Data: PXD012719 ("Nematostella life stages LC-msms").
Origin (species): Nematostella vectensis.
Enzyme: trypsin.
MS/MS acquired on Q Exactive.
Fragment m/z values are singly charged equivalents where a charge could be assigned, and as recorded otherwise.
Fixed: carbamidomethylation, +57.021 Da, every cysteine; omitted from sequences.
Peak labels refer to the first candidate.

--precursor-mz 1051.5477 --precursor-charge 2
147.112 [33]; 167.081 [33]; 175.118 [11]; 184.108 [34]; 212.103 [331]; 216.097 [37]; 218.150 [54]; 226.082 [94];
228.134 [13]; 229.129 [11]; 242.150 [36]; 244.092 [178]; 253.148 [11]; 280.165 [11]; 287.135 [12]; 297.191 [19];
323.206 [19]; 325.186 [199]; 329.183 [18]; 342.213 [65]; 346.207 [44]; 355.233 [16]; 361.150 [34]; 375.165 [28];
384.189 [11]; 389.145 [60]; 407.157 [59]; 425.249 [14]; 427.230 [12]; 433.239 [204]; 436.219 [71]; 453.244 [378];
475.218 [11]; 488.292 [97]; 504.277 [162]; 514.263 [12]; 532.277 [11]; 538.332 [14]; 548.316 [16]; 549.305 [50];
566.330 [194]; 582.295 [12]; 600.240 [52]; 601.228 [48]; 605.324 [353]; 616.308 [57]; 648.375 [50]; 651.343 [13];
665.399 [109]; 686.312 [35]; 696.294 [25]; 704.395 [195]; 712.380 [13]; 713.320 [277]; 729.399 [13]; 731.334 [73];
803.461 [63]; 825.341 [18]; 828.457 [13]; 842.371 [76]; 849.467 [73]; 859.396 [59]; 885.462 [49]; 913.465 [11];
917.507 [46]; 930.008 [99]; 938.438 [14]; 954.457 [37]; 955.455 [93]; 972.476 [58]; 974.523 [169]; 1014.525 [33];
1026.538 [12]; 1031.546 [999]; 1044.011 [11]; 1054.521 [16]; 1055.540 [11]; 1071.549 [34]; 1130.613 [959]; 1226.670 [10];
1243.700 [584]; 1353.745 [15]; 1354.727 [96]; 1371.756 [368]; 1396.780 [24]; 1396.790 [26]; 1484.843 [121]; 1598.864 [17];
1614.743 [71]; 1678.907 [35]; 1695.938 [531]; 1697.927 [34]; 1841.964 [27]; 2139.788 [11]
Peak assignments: 147.11 [y1], 218.15 [y2], 346.21 [y3], 433.24 [y4], 504.28 [y5], 605.32 [y6], 704.40 [y7], 803.46 [y8], 917.51 [y9], 974.52 [y10], 1031.55 [y11], 1130.61 [y12], 1243.70 [y13], 1371.76 [y14], 1484.84 [y15], 1695.94 [y17], 930.01 [y18²⁺], 244.09 [b2], 407.16 [b3], 731.33 [b6], 859.40 [b7], 972.48 [b8], 1071.55 [b9], 329.18 [y3-NH3], 1014.53 [y11-NH3], 1226.67 [y13-NH3], 1353.75 [y14-H2O], 1354.73 [y14-NH3], 1678.91 [y17-NH3], 1841.96 [y18-NH3], 226.08 [b2-H2O], 389.15 [b3-H2O], 600.24 [b5-H2O], 601.23 [b5-NH3], 713.32 [b6-H2O], 842.37 [b7-NH3], 954.46 [b8-H2O], 955.46 [b8-NH3], 1054.52 [b9-NH3], 216.10 [a2], 184.11 [PN-CO internal], 212.10 [PN internal], 228.13 [NL internal], 242.15 [LQ internal], 287.14 [ASQ internal], 325.19 [PNL internal], 355.23 [LQI internal], 375.17 [NYP internal], 453.24 [PNLQ internal], 566.33 [PNLQI internal], 665.40 [PNLQIV internal]
Plausible peptides:
1. ENYPNLQIVGGNVVTASQAK, probability 99%
Chemical formula: C91H148N26O31; Calculated monoisotopic mass: 2101.0804 Da; Error: +0.2 ppm; Share of listed intensity explained: 87%; Protein match: Inosine-5'-monophosphate dehydrogenase (NEMVEDRAFT_v1g177384, A7RG06); Residues: 292-311; Observed mass: 2101.081 Da; Order not shown by the fragments: E1-N2, P4-N5